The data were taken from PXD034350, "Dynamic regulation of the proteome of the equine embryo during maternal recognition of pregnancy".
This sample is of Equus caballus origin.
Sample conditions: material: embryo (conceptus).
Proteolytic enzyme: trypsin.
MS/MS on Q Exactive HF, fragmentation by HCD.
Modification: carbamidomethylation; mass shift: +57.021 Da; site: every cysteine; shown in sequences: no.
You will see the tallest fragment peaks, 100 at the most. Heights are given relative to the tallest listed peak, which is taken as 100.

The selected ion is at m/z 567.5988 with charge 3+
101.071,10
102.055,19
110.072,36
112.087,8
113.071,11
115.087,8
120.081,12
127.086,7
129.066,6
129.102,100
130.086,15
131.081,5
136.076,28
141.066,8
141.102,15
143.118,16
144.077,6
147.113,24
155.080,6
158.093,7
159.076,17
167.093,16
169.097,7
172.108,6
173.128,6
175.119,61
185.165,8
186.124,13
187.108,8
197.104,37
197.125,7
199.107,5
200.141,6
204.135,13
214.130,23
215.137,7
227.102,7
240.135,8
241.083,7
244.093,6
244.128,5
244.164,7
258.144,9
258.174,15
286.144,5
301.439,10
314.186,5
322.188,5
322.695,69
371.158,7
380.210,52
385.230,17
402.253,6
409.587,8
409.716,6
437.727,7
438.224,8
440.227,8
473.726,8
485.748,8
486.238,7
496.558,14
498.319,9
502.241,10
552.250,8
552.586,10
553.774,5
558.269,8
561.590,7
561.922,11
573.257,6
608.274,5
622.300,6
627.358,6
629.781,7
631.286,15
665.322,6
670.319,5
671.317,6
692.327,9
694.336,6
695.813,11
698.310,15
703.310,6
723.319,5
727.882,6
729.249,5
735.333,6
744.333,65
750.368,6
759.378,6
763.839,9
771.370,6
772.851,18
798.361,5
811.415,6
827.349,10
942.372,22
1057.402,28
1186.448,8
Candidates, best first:
1. GRPEEEEDDELARR - 99%
Modified residues: none
Chemical formula: C67H109N23O29
Monoisotopic mass: 1699.7762 Da
Mass error: -0.9 ppm
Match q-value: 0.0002
From protein: Oxygen-dependent coproporphyrinogen-III oxidase, mitochondrial (CPOX, A0A9L0R251)
Position in protein: 89-102
Observed mass: 1699.775 Da
Order not shown by the fragments: G1-R2, A12-R13
Peak labels: Imm-E at 102.06, Imm-R-NH3 at 112.09, y1-NH3 at 158.09, y1 at 175.12, b2-NH3 at 197.10, PE-CO internal at 199.11, b2 at 214.13, PE internal at 227.10, y4^2+ at 258.17, y5-NH3^2+ at 314.19, y5^2+ at 322.70, y6^2+ at 380.21, y3-NH3 at 385.23, y3 at 402.25, y7^2+ at 437.73, b4 at 440.23, y12^3+ at 496.56, y4-NH3 at 498.32, y8^2+ at 502.24, b5-NH3 at 552.25, precursor-H2O^3+ at 561.59, precursor-NH3^3+ at 561.92, y5-NH3 at 627.36, y10^2+ at 631.29, a6 at 670.32, y11^2+ at 695.81, b6 at 698.31, y12-H2O^2+ at 735.33, y12^2+ at 744.33, b13^2+ at 763.84, b7 at 827.35, b8 at 942.37, b9 at 1057.40, b10 at 1186.45